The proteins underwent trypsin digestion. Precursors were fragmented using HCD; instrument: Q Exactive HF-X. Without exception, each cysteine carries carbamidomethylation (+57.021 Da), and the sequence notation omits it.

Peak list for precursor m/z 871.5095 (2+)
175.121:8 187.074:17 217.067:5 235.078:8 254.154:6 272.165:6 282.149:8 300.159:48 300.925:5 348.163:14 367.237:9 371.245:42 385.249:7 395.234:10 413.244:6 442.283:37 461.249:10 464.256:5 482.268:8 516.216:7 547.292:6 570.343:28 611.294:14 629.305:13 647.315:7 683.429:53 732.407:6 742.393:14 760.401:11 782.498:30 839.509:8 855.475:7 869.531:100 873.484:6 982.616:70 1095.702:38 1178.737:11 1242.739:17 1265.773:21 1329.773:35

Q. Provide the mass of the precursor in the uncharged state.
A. The neutral mass is 1741.004 Da, from (m/z − 1.00728) × 2.

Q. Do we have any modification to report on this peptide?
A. Yes, this peptide carries oxidation on M6.

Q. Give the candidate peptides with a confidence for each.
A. EGLLSM[Oxidation]LLSVLQAPVR (confident, 99%)

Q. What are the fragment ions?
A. 175.121 -> y1 | 187.074 -> b2 | 217.067 -> internal SM[Oxidation]-H2O | 235.078 -> internal SM[Oxidation] | 272.165 -> a3 | 282.149 -> b3-H2O | 300.159 -> b3 | 348.163 -> internal LSM[Oxidation] | 371.245 -> y3 | 385.249 -> a4 | 395.234 -> b4-H2O | 413.244 -> b4 | 442.283 -> y4 | 461.249 -> internal LLSM[Oxidation] | 482.268 -> b5-H2O | 570.343 -> y5 | 629.305 -> b6-H2O | 647.315 -> b6 | 683.429 -> y6 | 732.407 -> a7 | 742.393 -> b7-H2O | 760.401 -> b7 | 782.498 -> y7 | 839.509 -> prec-CH4SO++ | 855.475 -> b8-H2O | 869.531 -> y8 | 873.484 -> b8 | 982.616 -> y9 | 1095.702 -> y10 | 1178.737 -> y11-CH4SO | 1242.739 -> y11 | 1265.773 -> y12-CH4SO | 1329.773 -> y12

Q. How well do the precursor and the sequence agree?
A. The error is +13.6 ppm, given a calculated m/z of 871.4977.

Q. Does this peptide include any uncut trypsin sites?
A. It has none.